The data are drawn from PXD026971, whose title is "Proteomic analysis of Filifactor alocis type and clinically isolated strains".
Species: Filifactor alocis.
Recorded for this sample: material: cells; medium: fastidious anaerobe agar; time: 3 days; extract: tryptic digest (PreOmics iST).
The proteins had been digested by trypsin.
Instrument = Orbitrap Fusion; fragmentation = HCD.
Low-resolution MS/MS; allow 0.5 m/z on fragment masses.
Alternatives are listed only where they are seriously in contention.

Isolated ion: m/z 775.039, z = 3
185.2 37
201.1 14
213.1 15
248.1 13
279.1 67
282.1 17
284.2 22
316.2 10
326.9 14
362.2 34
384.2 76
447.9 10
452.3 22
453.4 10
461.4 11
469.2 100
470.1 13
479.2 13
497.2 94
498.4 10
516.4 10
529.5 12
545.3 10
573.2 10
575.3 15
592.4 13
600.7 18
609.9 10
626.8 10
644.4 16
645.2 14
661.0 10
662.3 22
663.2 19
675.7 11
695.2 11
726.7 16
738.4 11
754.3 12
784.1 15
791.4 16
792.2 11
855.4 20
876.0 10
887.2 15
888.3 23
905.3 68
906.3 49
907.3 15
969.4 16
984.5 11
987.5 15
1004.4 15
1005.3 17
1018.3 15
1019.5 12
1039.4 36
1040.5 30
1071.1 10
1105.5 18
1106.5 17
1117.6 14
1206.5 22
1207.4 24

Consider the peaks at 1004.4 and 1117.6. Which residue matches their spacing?
For a gap of 113.2, the match is leucine or isoleucine (L/I), with residue mass 113.1.

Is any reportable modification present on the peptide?
No modification to report.

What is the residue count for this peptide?
It contains 22 residues.

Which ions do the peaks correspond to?
b9 or y8 (905.3); y3 (362.2); b9-NH3 or y8-NH3 (888.3); y11 (1206.5); y6 (662.3); y10 (1105.5); b12-H2O 2+ (600.7); y7 (791.4); y18 2+ (969.4); b10 (1004.4); y5 (575.3); b11 (1117.6); y2 (248.1); y7 isotope (792.2); b6-NH3 (573.2); b12 2+ (609.9)

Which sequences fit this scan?
VGNDGFADEVLTSLNESNVNTK (confidence 0.99)

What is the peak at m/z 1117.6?
Identity of m/z 1117.6: b11 - the first 11 residues (VGNDGFADEVL), charge 1+.

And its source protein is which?
Ribokinase (rbsK, D6GRT5), residues 59 to 80.